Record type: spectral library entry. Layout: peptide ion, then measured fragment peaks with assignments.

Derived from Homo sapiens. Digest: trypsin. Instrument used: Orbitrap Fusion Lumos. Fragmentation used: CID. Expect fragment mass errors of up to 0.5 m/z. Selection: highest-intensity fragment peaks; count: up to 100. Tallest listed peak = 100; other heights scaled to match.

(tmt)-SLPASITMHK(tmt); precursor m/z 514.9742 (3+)
pk 230.15 22
pk 234.13 3
pk 257.17 53 "y2 2+"
pk 268.92 5
pk 284.14 4
pk 313.26 4
pk 322.74 24 "y3 2+"
pk 334.00 7
pk 343.17 9 "b5 2+"
pk 355.25 3
pk 358.25 3 "y1-H2O"
pk 364.09 3
pk 373.25 29 "y4 2+"
pk 375.35 3
pk 376.25 100 "y1"
pk 377.21 7 "y1 iso1"
pk 386.06 5
pk 390.77 19 "b6-H2O 2+"
pk 399.78 8 "b6 2+"
pk 404.59 4
pk 417.32 4
pk 425.05 4
pk 427.19 3
pk 429.98 18 "y5 2+"
pk 432.05 6
pk 433.28 21
pk 434.26 6
pk 436.01 3
pk 438.10 3
pk 441.26 63 "b7-H2O 2+"
pk 450.28 46 "b7 2+"
pk 451.06 4
pk 459.40 4
pk 463.13 3
pk 468.60 5
pk 471.28 3
pk 473.33 6 "y6 2+"
pk 475.74 3
pk 478.72 10
pk 483.05 10
pk 484.14 5
pk 485.43 4
pk 487.38 4
pk 490.92 6
pk 493.60 8
pk 494.48 11
pk 495.33 46 "y2-H2O"
pk 497.18 13
pk 498.07 4
pk 498.84 7
pk 500.34 16
pk 503.31 21
pk 504.03 7
pk 505.18 7
pk 506.20 19
pk 506.99 4
pk 508.98 84
pk 536.23 10
pk 537.27 4
pk 546.39 11
pk 547.40 4
pk 557.34 10 "y8 2+"
pk 570.39 13 "a4"
pk 575.41 3
pk 584.44 30 "b9 2+"
pk 593.44 9
pk 596.28 10
pk 597.27 15
pk 598.33 16 "b4"
pk 609.80 5
pk 613.92 4 "y9 2+"
pk 620.13 3
pk 624.64 3
pk 625.64 5
pk 644.33 39 "y3"
pk 645.32 5 "y3 iso1"
pk 657.38 5
pk 658.47 3
pk 666.09 8
pk 667.36 21 "b5-H2O"
pk 668.27 3 "b5-H2O iso1"
pk 684.34 4
pk 685.37 38 "b5"
pk 686.29 6 "b5 iso1"
pk 687.42 3
pk 693.08 17
pk 694.42 17
pk 695.37 3
pk 745.40 28 "y4"
pk 780.46 5 "b6-H2O"
pk 798.53 31 "b6"
pk 799.57 4 "b6 iso1"
pk 855.40 4
pk 881.49 16 "b7-H2O"
pk 882.44 3 "b7-H2O iso1"
pk 899.50 22 "b7"
pk 900.41 5 "b7 iso1"
pk 1012.57 6 "b8-H2O"
pk 1030.54 24 "b8"
pk 1031.49 7 "b8 iso1"
Probability correct: 99%

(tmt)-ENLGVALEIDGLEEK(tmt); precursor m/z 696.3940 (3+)
pk 230.14 2
pk 243.13 2
pk 286.09 4
pk 313.26 4
pk 314.19 3
pk 358.20 3 "y1-H2O"
pk 359.20 2
pk 371.55 2
pk 376.26 49 "y1"
pk 377.25 5 "y1 iso1"
pk 393.61 2
pk 407.23 10 "b6 2+"
pk 415.20 7
pk 429.15 2
pk 460.26 3 "y6 2+"
pk 463.82 22 "b7 2+"
pk 471.21 3
pk 473.23 2 "b2"
pk 487.27 6 "y2-H2O"
pk 504.35 2
pk 505.32 83 "y2"
pk 506.29 7 "y2 iso1"
pk 516.93 6 "y7 2+"
pk 528.24 54 "b8 2+"
pk 528.85 13
pk 542.26 7
pk 544.13 5
pk 581.47 3 "y8 2+"
pk 584.91 55 "b9 2+"
pk 586.28 6 "b3"
pk 599.35 4
pk 616.34 15 "y3-H2O"
pk 617.18 2 "y3-H2O iso1"
pk 621.46 3
pk 633.65 7
pk 634.37 77 "y3"
pk 635.37 10 "y3 iso1"
pk 637.87 3 "y9 2+"
pk 639.41 2
pk 642.45 9 "b10 2+"
pk 643.32 3
pk 657.33 8
pk 658.31 2
pk 661.93 4
pk 664.41 2
pk 671.00 79 "b11 2+"
pk 672.07 2
pk 673.54 2 "y10 2+"
pk 674.48 2
pk 675.44 2
pk 678.50 2
pk 680.88 2
pk 682.65 2
pk 684.57 5
pk 687.43 4
pk 712.39 2
pk 713.34 3
pk 718.41 3 "b12-H2O 2+"
pk 726.71 2
pk 727.53 100 "b12 2+"
pk 729.40 2
pk 735.51 3
pk 742.38 36 "b5"
pk 743.48 5 "b5 iso1"
pk 747.37 10 "y4"
pk 748.32 3 "y4 iso1"
pk 770.37 2
pk 771.52 3
pk 782.97 5
pk 786.41 9 "y5-H2O"
pk 792.08 60 "b13 2+"
pk 803.56 2
pk 804.46 30 "y5"
pk 805.41 6 "y5 iso1"
pk 813.44 21 "b6"
pk 814.46 5 "b6 iso1"
pk 841.37 6
pk 842.44 3
pk 847.70 3
pk 856.61 36 "b14 2+"
pk 899.38 2
pk 901.54 4 "y6-H2O"
pk 902.42 2
pk 919.52 22 "y6"
pk 920.55 5 "y6 iso1"
pk 926.53 30 "b7"
pk 927.45 6 "b7 iso1"
pk 965.18 3
pk 966.04 2
pk 970.49 3
pk 1014.51 2
pk 1032.51 6 "y7"
pk 1055.56 27 "b8"
pk 1056.53 6 "b8 iso1"
pk 1161.63 2 "y8"
pk 1168.67 14 "b9"
pk 1169.63 4 "b9 iso1"
pk 1283.70 5 "b10"
pk 1340.63 7 "b11"
pk 1453.74 3 "b12"
Probability correct: 99%